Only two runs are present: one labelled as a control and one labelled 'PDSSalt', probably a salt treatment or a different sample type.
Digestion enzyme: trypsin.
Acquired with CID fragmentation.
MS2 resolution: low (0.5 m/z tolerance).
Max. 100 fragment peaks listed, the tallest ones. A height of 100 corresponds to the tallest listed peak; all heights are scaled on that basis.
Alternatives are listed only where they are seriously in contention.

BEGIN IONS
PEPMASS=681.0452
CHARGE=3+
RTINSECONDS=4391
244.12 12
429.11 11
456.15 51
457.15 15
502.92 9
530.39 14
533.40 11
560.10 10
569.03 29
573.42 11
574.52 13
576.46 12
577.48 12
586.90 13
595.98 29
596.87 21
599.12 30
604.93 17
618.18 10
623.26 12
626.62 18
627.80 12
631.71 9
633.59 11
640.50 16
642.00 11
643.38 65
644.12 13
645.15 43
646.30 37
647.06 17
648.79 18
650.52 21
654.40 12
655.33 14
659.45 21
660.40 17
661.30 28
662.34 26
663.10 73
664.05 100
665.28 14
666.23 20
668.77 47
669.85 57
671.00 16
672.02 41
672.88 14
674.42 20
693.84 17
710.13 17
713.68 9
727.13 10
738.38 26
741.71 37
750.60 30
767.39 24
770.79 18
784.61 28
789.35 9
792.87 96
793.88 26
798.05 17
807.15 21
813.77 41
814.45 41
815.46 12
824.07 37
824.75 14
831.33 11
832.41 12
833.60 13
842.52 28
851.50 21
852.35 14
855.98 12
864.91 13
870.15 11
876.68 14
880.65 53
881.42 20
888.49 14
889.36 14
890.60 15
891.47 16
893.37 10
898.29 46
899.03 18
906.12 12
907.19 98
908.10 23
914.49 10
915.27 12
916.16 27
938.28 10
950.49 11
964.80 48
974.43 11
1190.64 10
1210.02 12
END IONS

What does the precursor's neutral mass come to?
The expression (m/z − 1.00728) × 3 evaluates to 2040.114 Da.

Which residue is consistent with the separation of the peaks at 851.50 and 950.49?
The interval measures 98.99 and matches valine (V), residue mass 99.07.

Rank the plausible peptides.
* IDEAILHTPTVIDLYSIK 0.99

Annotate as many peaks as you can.
429.11 = b4+, 595.98 = b11++, 623.26 = y5+, 643.38 = y17+++ or b12-H2O++, 655.33 = b6+, 693.84 = y12++, 710.13 = b13++, 738.38 = y6+, 750.60 = y13++, 807.15 = y14++, 842.52 = y15++, 851.50 = y7+, 852.35 = y7+ M+1, 891.47 = b16++, 893.37 = b8+, 907.19 = y16++, 950.49 = y8+, 964.80 = y17++, 1190.64 = b11+